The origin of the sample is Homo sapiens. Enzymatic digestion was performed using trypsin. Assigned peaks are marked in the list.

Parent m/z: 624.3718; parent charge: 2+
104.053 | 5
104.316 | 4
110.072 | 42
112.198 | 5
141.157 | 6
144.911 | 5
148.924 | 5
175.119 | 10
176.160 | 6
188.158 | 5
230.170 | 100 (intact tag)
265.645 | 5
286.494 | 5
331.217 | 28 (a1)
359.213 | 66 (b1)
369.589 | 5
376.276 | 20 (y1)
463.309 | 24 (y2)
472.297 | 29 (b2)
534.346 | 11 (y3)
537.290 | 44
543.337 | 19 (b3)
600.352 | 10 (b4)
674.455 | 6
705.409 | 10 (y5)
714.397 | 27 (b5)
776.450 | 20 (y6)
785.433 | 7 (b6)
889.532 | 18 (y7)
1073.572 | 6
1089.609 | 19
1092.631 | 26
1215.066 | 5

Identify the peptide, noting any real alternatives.
[TMT6plex]-ELAGNASK[TMT6plex]
Match probability: 0.99
Other possibilities: none close

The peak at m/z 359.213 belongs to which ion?
It is b1 at m/z 359.213: the first residue (E), charge 1+.

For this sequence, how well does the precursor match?
The mass error is +0.3 ppm, as the calculated m/z is 624.3716.